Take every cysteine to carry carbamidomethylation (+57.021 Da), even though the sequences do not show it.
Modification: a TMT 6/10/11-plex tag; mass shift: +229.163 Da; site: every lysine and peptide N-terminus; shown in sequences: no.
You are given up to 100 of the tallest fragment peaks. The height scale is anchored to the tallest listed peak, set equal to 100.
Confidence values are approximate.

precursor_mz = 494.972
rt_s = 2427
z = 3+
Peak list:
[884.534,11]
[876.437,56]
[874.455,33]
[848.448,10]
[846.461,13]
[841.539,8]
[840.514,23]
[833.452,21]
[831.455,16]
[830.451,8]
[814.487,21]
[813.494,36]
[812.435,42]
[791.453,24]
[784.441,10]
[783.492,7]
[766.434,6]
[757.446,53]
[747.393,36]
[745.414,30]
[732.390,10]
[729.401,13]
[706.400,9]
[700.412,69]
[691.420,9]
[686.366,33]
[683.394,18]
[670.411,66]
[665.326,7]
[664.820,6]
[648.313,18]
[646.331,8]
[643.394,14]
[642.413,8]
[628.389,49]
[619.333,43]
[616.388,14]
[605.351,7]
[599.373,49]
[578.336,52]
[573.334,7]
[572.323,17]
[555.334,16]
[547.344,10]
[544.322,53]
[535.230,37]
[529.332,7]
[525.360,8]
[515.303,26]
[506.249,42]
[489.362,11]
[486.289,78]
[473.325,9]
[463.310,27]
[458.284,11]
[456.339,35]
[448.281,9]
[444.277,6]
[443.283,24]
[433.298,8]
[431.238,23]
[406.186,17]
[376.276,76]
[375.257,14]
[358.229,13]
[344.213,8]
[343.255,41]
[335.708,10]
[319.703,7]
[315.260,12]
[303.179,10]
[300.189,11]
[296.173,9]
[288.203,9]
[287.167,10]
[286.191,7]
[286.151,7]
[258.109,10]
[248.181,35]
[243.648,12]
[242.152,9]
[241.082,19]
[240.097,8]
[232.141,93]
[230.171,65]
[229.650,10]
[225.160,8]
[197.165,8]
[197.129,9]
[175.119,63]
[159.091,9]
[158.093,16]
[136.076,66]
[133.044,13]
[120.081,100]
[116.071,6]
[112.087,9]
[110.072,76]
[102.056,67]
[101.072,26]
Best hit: QQLALGVLQQR (near certain, 99%)
Modifications: only the fixed ones
Molecular formula: C62[13C]4H116N19[15N]O18
Theoretical neutral mass: 1481.8881 Da
Share of listed intensity explained: 27%
Bonds covered: 10 of 10
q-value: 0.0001
Measured neutral mass: 1481.894 Da
Peak assignments:
imm. Q	101.072
imm. R-NH3	112.087
y1-NH3	158.093
y1	175.119
cleaved tag	230.171
int. ALG	242.152
y2-NH3	286.151
y2	303.179
b1	358.229
y3	431.238
b2	486.289
y4	544.322
b3	599.373
a4	642.413
y5	643.394
b4	670.411
y6	700.412
b5	783.492
y7	813.494
b6	840.514
y8	884.534

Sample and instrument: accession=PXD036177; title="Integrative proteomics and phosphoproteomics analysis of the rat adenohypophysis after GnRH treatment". Species: Rattus norvegicus. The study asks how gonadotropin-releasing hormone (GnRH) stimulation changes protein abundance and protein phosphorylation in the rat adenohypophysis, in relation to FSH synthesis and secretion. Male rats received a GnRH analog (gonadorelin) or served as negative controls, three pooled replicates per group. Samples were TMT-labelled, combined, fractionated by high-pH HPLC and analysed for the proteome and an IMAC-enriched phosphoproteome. Sample details: material: adenohypophysis; multiplexed conditions: negative control and GnRH (gonadorelin) treated. Enzyme: trypsin. Spectra were recorded on Q Exactive HF using HCD fragmentation.